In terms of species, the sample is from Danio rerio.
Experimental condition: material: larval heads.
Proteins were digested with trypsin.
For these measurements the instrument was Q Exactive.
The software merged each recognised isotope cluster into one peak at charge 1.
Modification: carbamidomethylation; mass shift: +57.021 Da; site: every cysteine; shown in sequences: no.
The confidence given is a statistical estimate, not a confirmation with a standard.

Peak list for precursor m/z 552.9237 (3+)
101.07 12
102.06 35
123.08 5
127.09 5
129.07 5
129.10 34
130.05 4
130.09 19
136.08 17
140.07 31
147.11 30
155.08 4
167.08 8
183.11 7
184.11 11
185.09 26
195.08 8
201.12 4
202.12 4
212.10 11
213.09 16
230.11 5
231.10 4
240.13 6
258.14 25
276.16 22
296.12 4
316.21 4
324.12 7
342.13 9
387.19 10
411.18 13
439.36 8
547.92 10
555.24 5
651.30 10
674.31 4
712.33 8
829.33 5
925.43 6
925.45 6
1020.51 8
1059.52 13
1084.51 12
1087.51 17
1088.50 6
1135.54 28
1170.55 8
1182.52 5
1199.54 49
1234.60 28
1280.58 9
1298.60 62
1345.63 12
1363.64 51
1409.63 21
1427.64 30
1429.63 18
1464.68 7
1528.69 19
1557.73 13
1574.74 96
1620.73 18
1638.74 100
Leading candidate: QTEVDRVNYM[Oxidation]EEK
Conf.: firm, 99%
PTMs: oxidation on M10
Calculated monoisotopic mass: 1655.7461 Da
Error: +1.9 ppm
Share of listed intensity explained: 51%
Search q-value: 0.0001
Source protein: Troponin I type 2B (skeletal, fast), Tandem duplicate 2 (tnni2b.2, Q6DHP2)
Protein's organism: Danio rerio
Order not fixed by the main ion series: R6-V7, N8-E11
Peak identities: 147.11 [y1] | 276.16 [y2] | 829.33 [y6] | 1084.51 [y8] | 1199.54 [y9] | 1298.60 [y10] | 1427.64 [y11] | 1528.69 [y12] | 230.11 [b2] | 129.10 [y1-H2O] | 130.09 [y1-NH3] | 258.14 [y2-H2O] | 387.19 [y3-H2O] | 651.30 [y5-CH4SO] | 1020.51 [y8-CH4SO] | 1135.54 [y9-CH4SO] | 1182.52 [y9-NH3] | 1234.60 [y10-CH4SO] | 1409.63 [y11-H2O] | 212.10 [b2-H2O] | 213.09 [b2-NH3] | 342.13 [b3-NH3] | 555.24 [b5-H2O] | 712.33 [b6-NH3] | 1087.51 [b9-H2O] | 1088.50 [b9-NH3] | 101.07 [a1] | 202.12 [a2] | 102.06 [imm E] | 136.08 [imm Y]